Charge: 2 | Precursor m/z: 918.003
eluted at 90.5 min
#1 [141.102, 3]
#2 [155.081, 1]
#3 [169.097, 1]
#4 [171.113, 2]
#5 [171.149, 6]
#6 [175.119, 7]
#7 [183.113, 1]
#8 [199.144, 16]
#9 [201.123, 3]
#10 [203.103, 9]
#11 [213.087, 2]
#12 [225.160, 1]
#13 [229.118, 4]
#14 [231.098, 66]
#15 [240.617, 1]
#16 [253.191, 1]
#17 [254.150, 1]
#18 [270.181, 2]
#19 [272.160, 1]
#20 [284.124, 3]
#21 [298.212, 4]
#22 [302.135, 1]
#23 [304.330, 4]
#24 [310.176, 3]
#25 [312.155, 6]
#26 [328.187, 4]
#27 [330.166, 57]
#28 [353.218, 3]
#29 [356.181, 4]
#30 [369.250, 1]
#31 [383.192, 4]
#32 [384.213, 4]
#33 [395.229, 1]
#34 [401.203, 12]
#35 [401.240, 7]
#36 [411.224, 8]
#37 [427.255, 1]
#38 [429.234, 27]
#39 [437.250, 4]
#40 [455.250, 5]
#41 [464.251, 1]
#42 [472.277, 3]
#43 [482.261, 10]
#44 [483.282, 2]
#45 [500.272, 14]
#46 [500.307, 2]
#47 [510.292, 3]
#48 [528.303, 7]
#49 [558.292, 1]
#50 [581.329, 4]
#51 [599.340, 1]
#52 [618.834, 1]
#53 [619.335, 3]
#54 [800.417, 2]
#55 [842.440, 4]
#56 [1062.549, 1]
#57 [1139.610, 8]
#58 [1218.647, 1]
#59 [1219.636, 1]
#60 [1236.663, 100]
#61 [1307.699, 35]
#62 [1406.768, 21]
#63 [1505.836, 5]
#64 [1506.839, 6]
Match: TEVVVAPPTVYLEYVR
Confidence: confident, 99%
Molecular formula: C86H135N19O25
Cleavages seen: 9 of 15
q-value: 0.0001
Labelled peaks:
- 1236.663: y10
- 231.098: b2
- 330.166: b3
- 1307.699: y11
- 429.234: b4
- 1406.768: y12
- 199.144: int(VV)
- 203.103: a2
- 1139.610: y9
- 411.224: b4-H2O
- 401.240: a4
- 175.119: y1
- 528.303: b5
- 1506.839: y13 M+1
- 171.149: int(VV-CO)
- 312.155: b3-H2O
- 1505.836: y13
- 581.329: b6-H2O
- 437.250: y3
- 328.187: int(EVV)
- 229.118: int(EV)
- 842.440: y6
- 298.212: int(VVV)
- 510.292: b5-H2O
- 201.123: int(TV)
- 310.176: int(EVV-H2O)
- 141.102: int(AP-CO)
- 213.087: b2-H2O
- 270.181: int(VVA)
- 500.307: a5
- 171.113: int(VA)
- 395.229: int(PPTV)
- 169.097: int(AP)
- 427.255: int(EVVV)
- 1219.636: y10-NH3
- 599.340: b6
- 618.834: y10(2+)
- 183.113: int(TV-H2O)
- 1218.647: y10-H2O
- 558.292: int(PPTVY)
- 369.250: int(VVVA)

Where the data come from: Digestion of the proteins employed trypsin. Acquisition instrument: Q Exactive.